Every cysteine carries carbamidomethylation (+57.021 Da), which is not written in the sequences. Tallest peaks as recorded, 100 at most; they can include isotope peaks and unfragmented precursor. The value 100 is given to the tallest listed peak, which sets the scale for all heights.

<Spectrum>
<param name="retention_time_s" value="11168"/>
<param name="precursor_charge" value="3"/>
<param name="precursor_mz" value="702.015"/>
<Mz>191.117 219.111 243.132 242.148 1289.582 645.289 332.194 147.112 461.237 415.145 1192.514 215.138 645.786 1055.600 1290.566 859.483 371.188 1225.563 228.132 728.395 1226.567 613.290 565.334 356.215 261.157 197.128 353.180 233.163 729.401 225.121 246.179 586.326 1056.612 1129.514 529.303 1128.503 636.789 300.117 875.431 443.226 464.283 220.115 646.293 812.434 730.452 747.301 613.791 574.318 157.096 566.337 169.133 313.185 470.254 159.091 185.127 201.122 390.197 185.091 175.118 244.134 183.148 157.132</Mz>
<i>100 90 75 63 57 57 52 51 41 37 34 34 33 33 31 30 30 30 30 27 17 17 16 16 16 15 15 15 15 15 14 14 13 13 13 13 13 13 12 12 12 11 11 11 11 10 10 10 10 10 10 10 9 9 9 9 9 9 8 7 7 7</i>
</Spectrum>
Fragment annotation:
- 147.112: y1
- 246.179: y2
- 197.128: y3²⁺
- 464.283: y4
- 565.334: y5
- 728.395: y6
- 875.431: y7
- 1192.514: y10
- 1289.582: y11
- 645.289: y11²⁺
- 219.111: b2
- 332.194: b3
- 461.237: b4
- 574.318: b5
- 1225.563: y11-CH4SO
- 613.290: y11-CH4SO²⁺
- 443.226: b4-H2O
- 191.117: a2
- 157.096: internal PS-CO
- 185.091: internal PS
- 215.138: internal LE-CO
- 225.121: internal LE-H2O
- 233.163: internal FL-CO
- 242.148: internal LQ
- 243.132: internal LE
- 261.157: internal FL
- 300.117: internal PSD
- 353.180: internal ELQ-H2O
- 356.215: internal LEL
- 371.188: internal ELQ
- 390.197: internal FLE
- 415.145: internal PSDD
- 220.115: b2 isotope
- 244.134: internal LE isotope
- 566.337: y5 isotope
- 613.791: y11-CH4SO²⁺ isotope
- 645.786: y11²⁺ isotope
- 646.293: y11²⁺ 2nd isotope
- 729.401: y6 isotope
- 1226.567: y11-CH4SO isotope
ID: AFLELQLPSDDM[Oxidation]YTAFVK (99%)
Formula: C97H146N20O30S
Explained intensity: 78%
Backbone bonds with an ion: 13 of 17
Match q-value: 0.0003
Observed mass: 2103.023 Da

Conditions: Recorded for this sample: organism: marine phytoplankton community (marine metagenome); material: seawater particulate biomass on GFF filter; setting: coastal Antarctic surface ocean, shipboard incubation; treatment: zinc. Digestion: trypsin. Acquisition was done on Orbitrap Fusion.